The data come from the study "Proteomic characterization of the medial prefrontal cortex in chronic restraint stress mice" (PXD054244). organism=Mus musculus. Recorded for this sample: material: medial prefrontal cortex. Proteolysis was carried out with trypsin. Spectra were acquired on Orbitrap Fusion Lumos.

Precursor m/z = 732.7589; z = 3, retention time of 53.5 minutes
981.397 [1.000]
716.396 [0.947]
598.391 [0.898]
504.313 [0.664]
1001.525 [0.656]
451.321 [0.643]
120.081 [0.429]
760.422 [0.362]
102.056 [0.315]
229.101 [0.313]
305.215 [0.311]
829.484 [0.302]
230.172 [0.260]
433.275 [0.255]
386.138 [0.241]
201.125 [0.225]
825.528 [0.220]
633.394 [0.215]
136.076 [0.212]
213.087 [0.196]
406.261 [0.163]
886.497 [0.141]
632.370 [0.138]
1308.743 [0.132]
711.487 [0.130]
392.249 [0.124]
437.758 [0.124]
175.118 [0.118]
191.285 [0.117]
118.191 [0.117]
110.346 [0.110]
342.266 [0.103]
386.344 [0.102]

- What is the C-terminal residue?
  Lysine (K)

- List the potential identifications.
  [+304.2071]-QAPDIGDLGTVNLFK[+304.2071]
How sure: 99%
Close rivals: none

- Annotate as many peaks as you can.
    120.081 F immonium
  201.125 internal TV
  213.087 internal PD
  305.215 cleaved tag
  433.275 b1
  451.321 y1
  504.313 b2
  598.391 y2
  711.487 y3
  716.396 b4
  825.528 y4
  829.484 b5
  886.497 b6
  1001.525 b7

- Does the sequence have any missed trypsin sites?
  Count: 0.